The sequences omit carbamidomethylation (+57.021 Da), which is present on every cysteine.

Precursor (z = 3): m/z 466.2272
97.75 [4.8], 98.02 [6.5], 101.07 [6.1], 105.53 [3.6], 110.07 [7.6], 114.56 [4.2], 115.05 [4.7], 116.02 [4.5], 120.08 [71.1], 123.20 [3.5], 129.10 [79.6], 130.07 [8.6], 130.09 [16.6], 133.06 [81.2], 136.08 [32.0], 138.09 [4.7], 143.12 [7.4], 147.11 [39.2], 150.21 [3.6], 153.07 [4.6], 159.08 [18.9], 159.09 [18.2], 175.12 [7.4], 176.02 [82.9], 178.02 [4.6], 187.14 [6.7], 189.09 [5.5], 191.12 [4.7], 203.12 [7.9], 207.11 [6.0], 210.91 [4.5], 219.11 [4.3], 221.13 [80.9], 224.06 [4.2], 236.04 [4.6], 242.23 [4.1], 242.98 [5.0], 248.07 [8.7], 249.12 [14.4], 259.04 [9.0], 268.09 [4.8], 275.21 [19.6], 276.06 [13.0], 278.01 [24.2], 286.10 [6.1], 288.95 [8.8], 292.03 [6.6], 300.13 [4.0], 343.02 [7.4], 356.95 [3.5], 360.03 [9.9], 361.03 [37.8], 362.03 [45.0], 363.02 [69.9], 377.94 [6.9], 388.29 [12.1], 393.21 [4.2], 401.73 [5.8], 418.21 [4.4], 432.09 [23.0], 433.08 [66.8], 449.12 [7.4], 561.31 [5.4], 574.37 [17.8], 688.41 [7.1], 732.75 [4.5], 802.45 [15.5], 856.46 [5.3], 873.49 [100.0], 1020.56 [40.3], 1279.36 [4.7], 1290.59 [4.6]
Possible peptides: {"DCTFANNWLKK": "very high, 99%"}
Chemical formula: C62H93N17O18S
Calculated mass: 1395.6605 Da
Precursor mass error: -0.5 ppm
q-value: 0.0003
Matched peaks:
  120.08 F immonium
  129.10 y(1)-H2O+
  130.09 y(1)-NH3+
  147.11 y(1)+
  159.09 W immonium
  248.07 a(2)+
  275.21 y(2)+
  276.06 b(2)+
  388.29 y(3)+
  401.73 y(6)++
  561.31 y(9)++
  574.37 y(4)+
  688.41 y(5)+
  802.45 y(6)+
  856.46 y(7)-NH3+
  873.49 y(7)+
  1020.56 y(8)+

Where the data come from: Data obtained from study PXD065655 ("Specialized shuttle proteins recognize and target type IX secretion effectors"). The sample comes from Flavobacterium johnsoniae. Conditions of this sample: strain: CJ1827 (streptomycin-resistant derivative of ATCC 17061); material: cell lysate; medium: Casitone Yeast Extract (CYE); extract: anti-GFP co-immunoprecipitation after DSSO cross-linking. Proteolysis: trypsin. Data acquired on Q Exactive Plus. Charge deconvolution was applied to those fragments whose charge was readable.